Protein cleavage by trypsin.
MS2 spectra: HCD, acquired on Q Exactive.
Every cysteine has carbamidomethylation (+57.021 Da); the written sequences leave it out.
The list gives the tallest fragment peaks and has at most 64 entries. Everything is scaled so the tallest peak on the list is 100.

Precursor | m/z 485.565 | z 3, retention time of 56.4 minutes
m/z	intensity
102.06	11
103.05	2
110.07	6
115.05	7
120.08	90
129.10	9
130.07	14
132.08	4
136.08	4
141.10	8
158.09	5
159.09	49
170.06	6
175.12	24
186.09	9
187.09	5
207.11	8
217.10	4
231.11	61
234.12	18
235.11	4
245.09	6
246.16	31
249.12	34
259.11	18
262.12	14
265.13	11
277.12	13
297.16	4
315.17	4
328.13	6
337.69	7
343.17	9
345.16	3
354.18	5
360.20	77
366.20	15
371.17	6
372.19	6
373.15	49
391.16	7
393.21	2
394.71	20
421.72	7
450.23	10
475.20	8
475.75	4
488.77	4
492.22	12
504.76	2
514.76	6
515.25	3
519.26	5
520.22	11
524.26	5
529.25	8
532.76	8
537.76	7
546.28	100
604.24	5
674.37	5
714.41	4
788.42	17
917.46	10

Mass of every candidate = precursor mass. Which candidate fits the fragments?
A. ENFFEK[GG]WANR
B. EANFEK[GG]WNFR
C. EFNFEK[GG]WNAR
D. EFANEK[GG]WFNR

It is C, EFNFEK[GG]WNAR. In terms of matched b and y ions, the counts are 8 for A, 1 for B, 10 for C and 2 for D.

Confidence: very strong, 99%
Assignments: 102.06 = a1; 120.08 = imm(F); 158.09 = y1-17; 159.09 = imm(W); 175.12 = y1; 234.12 = int FN-28; 246.16 = y2; 249.12 = a2; 259.11 = b2-18; 262.12 = int FN; 265.13 = y4-17^2+; 277.12 = b2; 343.17 = y3-17; 354.18 = int EK[GG]-18; 360.20 = y3; 372.19 = int EK[GG]; 373.15 = b3-18; 391.16 = b3; 394.71 = y5^2+; 450.23 = y6-18^2+; 519.26 = int FEK[GG]; 520.22 = b4-18; 524.26 = y7-17^2+; 529.25 = y4-17; 532.76 = y7^2+; 546.28 = y4; 788.42 = y5; 917.46 = y6